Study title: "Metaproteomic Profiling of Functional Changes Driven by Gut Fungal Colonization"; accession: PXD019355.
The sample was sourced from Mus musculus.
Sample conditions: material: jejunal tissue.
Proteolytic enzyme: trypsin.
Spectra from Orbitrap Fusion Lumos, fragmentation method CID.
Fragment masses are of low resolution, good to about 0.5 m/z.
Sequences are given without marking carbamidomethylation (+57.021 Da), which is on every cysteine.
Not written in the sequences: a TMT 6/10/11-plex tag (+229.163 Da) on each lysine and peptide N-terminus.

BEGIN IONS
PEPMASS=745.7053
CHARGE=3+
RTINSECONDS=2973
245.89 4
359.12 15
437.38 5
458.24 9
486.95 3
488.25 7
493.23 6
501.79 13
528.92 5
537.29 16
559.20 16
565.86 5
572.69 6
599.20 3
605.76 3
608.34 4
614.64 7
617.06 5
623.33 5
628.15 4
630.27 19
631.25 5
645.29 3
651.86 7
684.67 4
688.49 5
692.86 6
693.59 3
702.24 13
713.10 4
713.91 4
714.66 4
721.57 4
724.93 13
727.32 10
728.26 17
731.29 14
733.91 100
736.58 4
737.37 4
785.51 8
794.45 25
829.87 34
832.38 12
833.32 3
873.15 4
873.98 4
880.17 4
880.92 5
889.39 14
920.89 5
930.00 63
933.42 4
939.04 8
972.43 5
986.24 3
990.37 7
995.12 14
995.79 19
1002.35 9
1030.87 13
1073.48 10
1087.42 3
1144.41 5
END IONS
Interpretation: ANNTNEEAGDGTTTATVLAR - 99%
Molecular formula: C87[13C]4H152N27[15N]O37
Calculated monoisotopic mass: 2234.0978 Da
Precursor error: -1.7 ppm
Explained intensity: 54%
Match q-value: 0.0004
Source protein: 60 kDa heat shock protein, mitochondrial (Hspd1, P63038)
Protein positions: 102-121
Observed mass: 2234.094 Da
Specificity: one end was not made by the enzyme
Order not fixed by the main ion series: A1-E7, G9-D10, T14-A15
Identified fragments: 359.12 [y3], 458.24 [y4], 501.79 [b7^2], 537.29 [b8^2], 559.20 [y5], 623.33 [b10^2], 630.27 [y6 or b4], 651.86 [b11^2], 702.24 [b12^2], 727.32 [b5-17], 731.29 [y7], 794.45 [b14-18^2 or y16-18^2], 829.87 [b15-18^2], 832.38 [y8], 833.32 [y8 13C], 889.39 [b16^2], 930.00 [b17-18^2], 933.42 [y9], 972.43 [y10-18], 990.37 [y10], 995.79 [b18^2], 1002.35 [b7], 1030.87 [b19^2], 1073.48 [b8]